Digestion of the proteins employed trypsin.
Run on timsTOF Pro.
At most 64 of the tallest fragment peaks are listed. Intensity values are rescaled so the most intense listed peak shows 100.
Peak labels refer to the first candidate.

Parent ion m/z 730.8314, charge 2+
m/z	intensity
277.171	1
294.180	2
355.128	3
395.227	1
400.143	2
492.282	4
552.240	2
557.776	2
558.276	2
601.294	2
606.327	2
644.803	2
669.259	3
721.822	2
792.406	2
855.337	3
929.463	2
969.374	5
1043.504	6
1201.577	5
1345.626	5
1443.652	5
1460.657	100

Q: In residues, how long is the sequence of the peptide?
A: Number of residues: 14.

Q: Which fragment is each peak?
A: y2 +FK (294.18), y3 +T (395.23), y4 +P (492.28), y5 +N (606.33), y6 +W (792.41), y7 +H (929.46), y9 +GG (1043.50), y10²⁺ +A (557.78), y11 +S (1201.58), y11²⁺ (601.29), y12²⁺ +S (644.80), y13 +G (1345.63), b8 (669.26), b9 +W (855.34), b10 +N (969.37), b5-H2O (400.14), prec-H2O²⁺ (721.82), prec (1460.66)

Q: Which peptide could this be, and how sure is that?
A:
#1 DGSSAGGHWNPTFK 99%

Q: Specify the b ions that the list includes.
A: b8, b9 and b10.